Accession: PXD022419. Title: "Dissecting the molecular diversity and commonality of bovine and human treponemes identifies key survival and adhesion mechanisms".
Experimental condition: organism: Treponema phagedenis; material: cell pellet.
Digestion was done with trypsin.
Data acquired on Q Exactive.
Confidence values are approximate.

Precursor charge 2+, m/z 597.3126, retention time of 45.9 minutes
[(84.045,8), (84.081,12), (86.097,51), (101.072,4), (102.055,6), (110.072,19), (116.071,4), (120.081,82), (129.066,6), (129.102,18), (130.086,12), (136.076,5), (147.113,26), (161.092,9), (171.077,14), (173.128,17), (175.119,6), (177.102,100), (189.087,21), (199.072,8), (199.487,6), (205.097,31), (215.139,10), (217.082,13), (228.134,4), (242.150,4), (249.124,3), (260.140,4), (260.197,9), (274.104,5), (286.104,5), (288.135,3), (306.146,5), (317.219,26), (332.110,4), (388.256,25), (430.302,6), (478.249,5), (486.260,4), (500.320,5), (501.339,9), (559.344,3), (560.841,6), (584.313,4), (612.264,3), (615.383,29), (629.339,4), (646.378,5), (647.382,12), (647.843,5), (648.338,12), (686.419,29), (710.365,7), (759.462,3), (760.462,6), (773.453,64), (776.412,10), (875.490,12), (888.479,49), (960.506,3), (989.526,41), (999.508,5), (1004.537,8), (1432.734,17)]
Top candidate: GFTDSANLAGIK (99%)
Precursor error: +1.5 ppm | Bonds covered: 10 of 11 | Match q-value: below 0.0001 | Measured neutral mass: 1192.611 Da
Annotated peaks:
| m/z | ion |
|---|---|
| 84.081 | imm K-NH3 |
| 86.097 | imm L/I |
| 101.072 | int AG-CO |
| 120.081 | imm F |
| 129.066 | int AG |
| 129.102 | y1-H2O+ |
| 130.086 | y1-NH3+ |
| 147.113 | y1+ |
| 177.102 | a2+ |
| 189.087 | int TD-CO |
| 199.072 | int TD-H2O |
| 205.097 | b2+ |
| 217.082 | int TD |
| 228.134 | int NL |
| 242.150 | int LAG |
| 249.124 | int FT |
| 260.197 | y2+ |
| 274.104 | int DSA |
| 288.135 | b3-H2O+ |
| 306.146 | b3+ |
| 317.219 | y3+ |
| 388.256 | y4+ |
| 486.260 | y10-H2O++ |
| 501.339 | y5+ |
| 615.383 | y6+ |
| 686.419 | y7+ |
| 773.453 | y8+ |
| 888.479 | y9+ |
| 989.526 | y10+ |